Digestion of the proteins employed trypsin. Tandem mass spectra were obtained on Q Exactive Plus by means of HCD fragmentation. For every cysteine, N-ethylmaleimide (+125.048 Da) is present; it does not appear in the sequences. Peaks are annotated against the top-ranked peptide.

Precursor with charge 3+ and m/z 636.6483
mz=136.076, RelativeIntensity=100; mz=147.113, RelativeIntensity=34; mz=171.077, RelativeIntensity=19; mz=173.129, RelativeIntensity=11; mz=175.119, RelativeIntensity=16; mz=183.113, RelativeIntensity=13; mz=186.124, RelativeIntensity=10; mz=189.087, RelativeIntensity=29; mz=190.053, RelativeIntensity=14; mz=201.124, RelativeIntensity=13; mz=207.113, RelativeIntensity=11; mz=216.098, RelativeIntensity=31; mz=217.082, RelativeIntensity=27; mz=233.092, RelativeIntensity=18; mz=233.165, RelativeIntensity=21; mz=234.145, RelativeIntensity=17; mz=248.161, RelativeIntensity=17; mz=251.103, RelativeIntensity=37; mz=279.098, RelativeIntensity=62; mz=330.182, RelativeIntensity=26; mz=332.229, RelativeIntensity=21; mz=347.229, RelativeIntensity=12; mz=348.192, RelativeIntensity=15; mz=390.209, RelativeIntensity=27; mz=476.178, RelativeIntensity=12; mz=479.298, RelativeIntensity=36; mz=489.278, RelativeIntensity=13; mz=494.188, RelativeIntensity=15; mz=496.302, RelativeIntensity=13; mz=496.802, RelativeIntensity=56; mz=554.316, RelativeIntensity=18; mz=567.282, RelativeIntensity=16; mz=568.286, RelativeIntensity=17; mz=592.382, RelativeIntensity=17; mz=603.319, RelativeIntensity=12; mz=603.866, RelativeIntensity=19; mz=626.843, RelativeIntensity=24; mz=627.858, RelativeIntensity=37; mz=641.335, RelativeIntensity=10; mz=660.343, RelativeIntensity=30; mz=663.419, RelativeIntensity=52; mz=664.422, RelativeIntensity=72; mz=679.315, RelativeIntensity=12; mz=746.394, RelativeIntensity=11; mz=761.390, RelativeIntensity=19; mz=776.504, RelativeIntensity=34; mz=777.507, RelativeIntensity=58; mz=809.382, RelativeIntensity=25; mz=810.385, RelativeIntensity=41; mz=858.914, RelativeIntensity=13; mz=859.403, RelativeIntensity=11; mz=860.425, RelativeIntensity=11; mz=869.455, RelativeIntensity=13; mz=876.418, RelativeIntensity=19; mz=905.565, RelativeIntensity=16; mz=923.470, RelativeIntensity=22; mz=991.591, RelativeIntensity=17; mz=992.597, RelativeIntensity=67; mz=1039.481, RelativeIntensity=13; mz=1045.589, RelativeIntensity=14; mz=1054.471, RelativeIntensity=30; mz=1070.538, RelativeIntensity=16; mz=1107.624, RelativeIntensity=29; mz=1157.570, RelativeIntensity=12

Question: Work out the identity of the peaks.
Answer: immonium Y at 136.076 | y6 at 660.343 | b2 at 189.087 | y3 at 390.209 | y7 at 761.390 | y8 at 876.418 | b2-H2O at 171.077 | y1 at 175.119 | y9 at 1039.481 | y4 at 489.278 | b8 at 869.455 | y5 at 603.319 | y15++ at 860.425

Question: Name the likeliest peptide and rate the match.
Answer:
#1 STLM[Oxidation]GHLLYDTGNVSQR [0.99]
Likely interfering peptide: YDSQIAIFGKK/2 at m/z 635.35, with y1 at 147.113 | b2 at 279.098 | y3 at 332.229 | y4 at 479.298 | b4 at 494.188 | y5 at 592.382 | y6 at 663.419 | y7 at 776.504 | y9 at 991.591